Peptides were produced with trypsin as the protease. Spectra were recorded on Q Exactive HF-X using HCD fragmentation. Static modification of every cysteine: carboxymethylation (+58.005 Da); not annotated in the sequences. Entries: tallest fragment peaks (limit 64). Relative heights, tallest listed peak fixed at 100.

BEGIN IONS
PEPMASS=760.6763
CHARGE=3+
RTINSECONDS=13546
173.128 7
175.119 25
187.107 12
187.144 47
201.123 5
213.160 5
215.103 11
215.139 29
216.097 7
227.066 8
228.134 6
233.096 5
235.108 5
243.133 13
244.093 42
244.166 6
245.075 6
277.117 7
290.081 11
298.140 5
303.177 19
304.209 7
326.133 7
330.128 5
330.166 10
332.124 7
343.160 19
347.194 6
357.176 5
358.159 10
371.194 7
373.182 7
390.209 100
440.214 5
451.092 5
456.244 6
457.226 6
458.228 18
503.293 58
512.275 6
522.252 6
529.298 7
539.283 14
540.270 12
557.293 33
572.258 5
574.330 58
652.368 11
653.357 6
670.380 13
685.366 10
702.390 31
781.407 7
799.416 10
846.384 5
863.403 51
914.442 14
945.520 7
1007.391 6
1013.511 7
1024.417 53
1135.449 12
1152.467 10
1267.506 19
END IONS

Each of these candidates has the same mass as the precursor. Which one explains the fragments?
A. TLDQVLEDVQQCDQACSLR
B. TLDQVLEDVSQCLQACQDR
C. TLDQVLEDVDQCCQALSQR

Option: C; peptide: TLDQVLEDVDQCCQALSQR.

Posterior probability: 99%
Peak annotations: y3 at 390.21, y5 at 574.33, y4 at 503.29, y8 at 1024.42, y7 at 863.40, a2 at 187.14, internal DQ at 244.09, b5 at 557.29, y6 at 702.39, b2 at 215.14, y1 at 175.12, y10 at 1267.51, internal DQV at 343.16, y2 at 303.18, b4 at 458.23, b8 at 914.44, b5-H2O at 539.28, internal LE at 243.13, b6 at 670.38, y9-NH3 at 1135.45, b5-NH3 at 540.27, internal DV-CO at 187.11, b6-H2O at 652.37, internal DV at 215.10, internal QC at 290.08, b3 at 330.17, internal LED at 358.16, y6-NH3 at 685.37, b7 at 799.42, y9 at 1152.47, internal ED-H2O at 227.07, a5 at 529.30, internal SQ at 216.10, internal LS-CO at 173.13, b7-H2O at 781.41, y3-NH3 at 373.18, b9 at 1013.51, internal QV at 228.13, internal ED at 245.08, internal LDQV at 456.24, y8-NH3 at 1007.39, internal VLED at 457.23, internal LS at 201.12, internal DVD at 330.13, y7-NH3 at 846.38, internal QCC at 451.09, b4-H2O at 440.21, internal LDQ at 357.18, internal VL at 213.16